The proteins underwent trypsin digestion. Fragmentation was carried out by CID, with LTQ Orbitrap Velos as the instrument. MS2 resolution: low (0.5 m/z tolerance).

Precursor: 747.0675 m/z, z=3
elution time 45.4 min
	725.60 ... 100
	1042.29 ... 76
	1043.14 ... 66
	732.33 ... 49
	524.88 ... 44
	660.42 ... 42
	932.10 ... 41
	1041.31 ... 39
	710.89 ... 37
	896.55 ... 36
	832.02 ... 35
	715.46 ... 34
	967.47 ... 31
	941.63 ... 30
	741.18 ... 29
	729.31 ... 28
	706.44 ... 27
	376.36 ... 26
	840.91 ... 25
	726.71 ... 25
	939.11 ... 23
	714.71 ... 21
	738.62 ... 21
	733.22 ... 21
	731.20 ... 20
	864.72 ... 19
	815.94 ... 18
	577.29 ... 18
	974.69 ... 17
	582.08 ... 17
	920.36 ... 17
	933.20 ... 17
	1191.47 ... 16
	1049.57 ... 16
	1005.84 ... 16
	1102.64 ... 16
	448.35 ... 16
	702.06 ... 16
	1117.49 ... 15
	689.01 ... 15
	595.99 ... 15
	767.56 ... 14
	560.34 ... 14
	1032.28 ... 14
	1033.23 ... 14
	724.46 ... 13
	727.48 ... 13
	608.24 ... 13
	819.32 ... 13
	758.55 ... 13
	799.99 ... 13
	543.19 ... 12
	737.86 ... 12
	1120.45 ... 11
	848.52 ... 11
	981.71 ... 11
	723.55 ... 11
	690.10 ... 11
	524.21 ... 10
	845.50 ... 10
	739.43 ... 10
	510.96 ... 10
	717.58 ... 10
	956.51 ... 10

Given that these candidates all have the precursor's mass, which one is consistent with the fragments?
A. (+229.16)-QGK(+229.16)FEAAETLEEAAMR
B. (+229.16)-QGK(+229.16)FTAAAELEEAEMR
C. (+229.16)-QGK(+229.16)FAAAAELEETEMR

Candidate A: (+229.16)-QGK(+229.16)FEAAETLEEAAMR. Compare the matched b and y ions: 20 for A, 7 for B and 5 for C.

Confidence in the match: 0.99
Interpreted peaks:
448.35 → y4
524.88 → b5(2+)
560.34 → b6(2+) or y5-NH3
577.29 → y5
660.42 → b8(2+)
702.06 → b9-H2O(2+)
706.44 → y6
710.89 → b9(2+)
741.18 → precursor-H2O(3+)
767.56 → b10(2+)
819.32 → y7
832.02 → b11(2+)
896.55 → b12(2+)
920.36 → y8
932.10 → b13(2+)
941.63 → y15(2+)
967.47 → b14(2+)
1049.57 → y9
1120.45 → y10
1191.47 → y11